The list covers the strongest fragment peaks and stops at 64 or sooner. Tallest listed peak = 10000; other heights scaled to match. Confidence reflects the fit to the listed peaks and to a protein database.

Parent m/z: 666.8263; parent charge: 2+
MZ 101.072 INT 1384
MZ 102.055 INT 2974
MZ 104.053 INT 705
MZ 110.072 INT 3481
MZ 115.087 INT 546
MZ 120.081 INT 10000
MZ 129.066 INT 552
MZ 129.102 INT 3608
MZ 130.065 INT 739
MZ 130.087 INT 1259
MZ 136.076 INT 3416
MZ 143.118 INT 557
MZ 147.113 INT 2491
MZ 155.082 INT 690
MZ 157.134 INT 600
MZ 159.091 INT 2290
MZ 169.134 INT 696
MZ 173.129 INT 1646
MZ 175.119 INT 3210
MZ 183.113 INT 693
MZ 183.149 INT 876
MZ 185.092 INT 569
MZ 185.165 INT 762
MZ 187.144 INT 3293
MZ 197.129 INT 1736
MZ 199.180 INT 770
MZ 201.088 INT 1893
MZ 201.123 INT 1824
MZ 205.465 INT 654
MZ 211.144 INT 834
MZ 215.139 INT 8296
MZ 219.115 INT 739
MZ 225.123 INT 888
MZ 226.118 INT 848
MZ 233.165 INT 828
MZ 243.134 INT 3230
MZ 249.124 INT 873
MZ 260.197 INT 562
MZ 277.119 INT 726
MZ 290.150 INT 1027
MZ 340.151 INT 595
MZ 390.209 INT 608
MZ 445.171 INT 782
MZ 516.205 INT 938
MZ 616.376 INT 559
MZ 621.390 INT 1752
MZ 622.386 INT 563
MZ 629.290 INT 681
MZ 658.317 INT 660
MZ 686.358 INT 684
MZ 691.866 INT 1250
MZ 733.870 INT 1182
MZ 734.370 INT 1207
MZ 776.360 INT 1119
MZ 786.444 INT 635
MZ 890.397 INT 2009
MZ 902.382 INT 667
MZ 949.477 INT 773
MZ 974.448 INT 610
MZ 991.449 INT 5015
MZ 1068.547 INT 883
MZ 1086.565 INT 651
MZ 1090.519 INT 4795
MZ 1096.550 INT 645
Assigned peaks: 445.171 [y4]; 516.205 [y5]; 629.290 [y6]; 776.360 [y7]; 890.397 [y8]; 991.449 [y9]; 1090.519 [y10]; 243.134 [b2]; 225.123 [b2-H2O]; 686.358 [b6-H2O]; 102.055 [a1]; 215.139 [a2]; 658.317 [parent-NH3++]; 101.072 [int(AG-CO)]; 129.066 [int(AG)]; 173.129 [int(VT-CO)]; 183.113 [int(VT-H2O)]; 201.123 [int(VT)]; 120.081 [imm(F)]
Proposed peptide: EIVTNFLAGFEA with a sodium ion in place of a proton (+21.982 Da) (unlocalised) [0.90]
From protein: ATP synthase F(1) complex subunit alpha, mitochondrial (ATP5F1A, P25705); Location: 542-553; Taxon: Homo sapiens; Precursor neutral mass: 1331.638 Da

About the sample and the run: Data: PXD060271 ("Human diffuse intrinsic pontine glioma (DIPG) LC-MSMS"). The specimen is from Homo sapiens. Digestion was done with trypsin. How were the spectra acquired? On Q Exactive HF, using HCD.